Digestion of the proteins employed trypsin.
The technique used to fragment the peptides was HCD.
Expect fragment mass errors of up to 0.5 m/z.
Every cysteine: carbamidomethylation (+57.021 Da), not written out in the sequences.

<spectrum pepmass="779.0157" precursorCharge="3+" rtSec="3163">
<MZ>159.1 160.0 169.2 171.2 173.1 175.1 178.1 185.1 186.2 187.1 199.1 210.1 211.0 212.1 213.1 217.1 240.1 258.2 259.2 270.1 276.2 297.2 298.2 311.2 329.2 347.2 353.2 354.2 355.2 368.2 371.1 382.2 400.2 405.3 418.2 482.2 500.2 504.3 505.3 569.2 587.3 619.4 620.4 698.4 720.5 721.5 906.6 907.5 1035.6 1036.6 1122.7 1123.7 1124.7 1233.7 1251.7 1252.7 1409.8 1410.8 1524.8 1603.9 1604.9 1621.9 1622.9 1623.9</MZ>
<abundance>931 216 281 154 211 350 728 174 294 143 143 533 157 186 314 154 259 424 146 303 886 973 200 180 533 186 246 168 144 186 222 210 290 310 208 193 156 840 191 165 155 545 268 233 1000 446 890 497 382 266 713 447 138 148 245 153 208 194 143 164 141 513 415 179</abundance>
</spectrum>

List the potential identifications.
SSTAAPAQPDGTESEWTDVETR - 99%

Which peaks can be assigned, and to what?
imm. W at 159.1, b(2) or y(1) at 175.1, y(2) or b(3) at 276.2, b(4)-H2O at 329.2, b(4) at 347.2, b(5)-H2O at 400.2, y(3) at 405.3, b(5) at 418.2, y(4) at 504.3, y(4) 13C at 505.3, y(5) at 619.4, y(5) 13C at 620.4, y(6) at 720.5, y(6) 13C at 721.5, y(7) at 906.6, y(7) 13C at 907.5, y(8) at 1035.6, y(8) 13C at 1036.6, y(9) at 1122.7, y(9) 13C at 1123.7, y(10)-H2O at 1233.7, y(10) at 1251.7, y(10) 13C at 1252.7, y(12) at 1409.8, y(12) 13C at 1410.8, y(13) at 1524.8, y(14) at 1621.9, y(14) 13C at 1622.9

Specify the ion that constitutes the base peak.
The ion at m/z 720.5 is y(6), corresponding to the last 6 residues (TDVETR), charge 1+.